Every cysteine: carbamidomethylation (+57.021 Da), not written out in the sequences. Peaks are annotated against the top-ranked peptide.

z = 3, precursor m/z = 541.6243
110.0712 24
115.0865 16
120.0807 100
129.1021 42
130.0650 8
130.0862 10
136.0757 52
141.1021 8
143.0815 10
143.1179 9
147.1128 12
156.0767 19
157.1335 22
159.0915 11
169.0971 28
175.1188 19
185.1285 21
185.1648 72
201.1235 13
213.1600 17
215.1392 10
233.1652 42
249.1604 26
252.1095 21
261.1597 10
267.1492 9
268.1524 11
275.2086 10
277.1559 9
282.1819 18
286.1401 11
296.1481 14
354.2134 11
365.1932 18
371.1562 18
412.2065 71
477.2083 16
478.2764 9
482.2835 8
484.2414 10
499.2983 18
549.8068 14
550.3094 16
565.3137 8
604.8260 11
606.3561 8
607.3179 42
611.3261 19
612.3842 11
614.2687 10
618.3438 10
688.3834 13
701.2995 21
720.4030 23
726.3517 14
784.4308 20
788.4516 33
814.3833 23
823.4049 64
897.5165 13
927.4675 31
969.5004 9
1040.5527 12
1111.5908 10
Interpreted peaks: 156.08 y1 +H, 477.21 y4 +YGT, 614.27 y5 +H, 701.30 y6 +S, 814.38 y7 +L, 927.47 y8 +I, 1040.55 y9 +I, 1111.59 y10 +A, 604.83 y11^2 +P, 213.16 b2 +LV, 185.16 a2, 282.18 int(PAI), 371.16 int(DSPA), 110.07 H immonium, 136.08 Y immonium
Candidate peptides:
#1 LVDSPAIILSHYGTH - confident, 99%
PTMs: none
Molecular formula: C74H115N19O22
Precursor mass error: +2.9 ppm
Bond coverage: 10 of 14
Neutral mass: 1621.851 Da

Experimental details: Proteins were cut into peptides with trypsin. Fragmentation by HCD; spectra measured on Orbitrap Exploris 480.